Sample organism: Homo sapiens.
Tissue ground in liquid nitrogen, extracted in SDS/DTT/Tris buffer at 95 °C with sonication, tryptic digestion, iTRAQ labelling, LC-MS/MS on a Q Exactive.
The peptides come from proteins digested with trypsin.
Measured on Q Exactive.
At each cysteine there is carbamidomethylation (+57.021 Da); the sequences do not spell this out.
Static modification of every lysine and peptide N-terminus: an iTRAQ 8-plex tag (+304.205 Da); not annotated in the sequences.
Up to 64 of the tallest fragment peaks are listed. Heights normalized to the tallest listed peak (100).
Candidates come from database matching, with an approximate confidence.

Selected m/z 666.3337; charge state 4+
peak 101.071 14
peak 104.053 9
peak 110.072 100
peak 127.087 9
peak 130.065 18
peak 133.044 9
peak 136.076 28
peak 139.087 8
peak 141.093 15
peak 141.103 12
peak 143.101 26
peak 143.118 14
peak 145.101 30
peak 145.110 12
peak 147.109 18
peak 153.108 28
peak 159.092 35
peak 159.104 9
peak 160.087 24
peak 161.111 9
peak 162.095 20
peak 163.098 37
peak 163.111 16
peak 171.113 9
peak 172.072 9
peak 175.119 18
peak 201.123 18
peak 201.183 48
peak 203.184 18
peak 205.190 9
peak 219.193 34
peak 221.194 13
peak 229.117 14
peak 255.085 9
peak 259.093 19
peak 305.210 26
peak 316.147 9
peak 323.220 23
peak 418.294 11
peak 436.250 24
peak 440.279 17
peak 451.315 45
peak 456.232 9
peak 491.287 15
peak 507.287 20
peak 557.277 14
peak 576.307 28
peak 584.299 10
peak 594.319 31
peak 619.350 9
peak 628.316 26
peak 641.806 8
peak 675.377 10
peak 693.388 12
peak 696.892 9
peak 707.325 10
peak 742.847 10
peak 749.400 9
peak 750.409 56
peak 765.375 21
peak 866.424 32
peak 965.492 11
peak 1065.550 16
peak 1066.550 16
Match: MASVGLSDIAMDTTVTHATSHGR (0.99)
Modifications: only the fixed ones
Chemical formula: C103[13C]7H184N33[15N]O38S2
Calculated mass: 2661.3157 Da
Intensity explained: 42%
Precursor neutral mass: 2661.306 Da
Residues whose order the peaks leave open: L6-D8, S20-G22
Assignments:
175.12,y1 +R
456.23,y4 +SHG
557.28,y5 +T
628.32,y6 +A
765.38,y7 +H
866.42,y8 +T
965.49,y9 +V
1066.55,y10 +T
584.30,y11++ +T
641.81,y12++ +D
707.33,y13++ +M
742.85,y14++ +A
436.25,b1 +M
507.29,b2 +A
594.32,b3 +S
693.39,b4 +V
750.41,b5 +G
1065.55,b8 +LSD
576.31,b3-H2O
675.38,b4-H2O
316.15,internal LSD
104.05,M immonium
110.07,H immonium
305.21,cleaved tag